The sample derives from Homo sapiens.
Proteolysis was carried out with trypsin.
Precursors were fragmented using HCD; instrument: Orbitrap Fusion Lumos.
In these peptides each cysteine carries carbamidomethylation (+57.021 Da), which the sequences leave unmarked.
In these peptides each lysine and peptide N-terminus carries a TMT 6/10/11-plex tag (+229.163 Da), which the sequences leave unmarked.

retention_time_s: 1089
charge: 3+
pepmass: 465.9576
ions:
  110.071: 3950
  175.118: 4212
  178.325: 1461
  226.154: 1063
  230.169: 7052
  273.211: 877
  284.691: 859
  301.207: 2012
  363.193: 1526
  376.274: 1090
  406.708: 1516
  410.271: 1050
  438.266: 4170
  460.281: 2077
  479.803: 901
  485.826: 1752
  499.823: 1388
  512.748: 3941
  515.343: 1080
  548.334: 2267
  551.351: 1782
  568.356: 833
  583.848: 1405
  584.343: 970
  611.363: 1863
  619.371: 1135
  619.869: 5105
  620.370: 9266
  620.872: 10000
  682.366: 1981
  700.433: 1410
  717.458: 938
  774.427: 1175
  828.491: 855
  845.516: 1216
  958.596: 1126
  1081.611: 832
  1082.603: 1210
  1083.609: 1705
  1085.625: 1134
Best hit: AHLQGGAKR
Confidence in the match: 99%
Other contenders: none in contention
Molecular formula: C55[13C]8H108N18[15N]2O15 | Precursor mass error: -0.2 ppm | Backbone bonds with an ion: 5 of 8 | From protein: Glyceraldehyde-3-phosphate dehydrogenase (GAPDH, P04406) | Observed mass: 1394.851 Da | Termini: one end was not made by the enzyme
Peak assignments: imm(H) (110.071) | y1 (175.118) | intact tag (230.169) | a1 (273.211) | b1 (301.207) | a2 (410.271) | b2 (438.266) | precursor-NH3+++ (460.281) | y7++ (479.803) | y2-NH3 (515.343) | y8++ (548.334) | b3 (551.351) | y5-NH3 (700.433) | y5 (717.458) | y6-NH3 (828.491) | y6 (845.516) | y7 (958.596)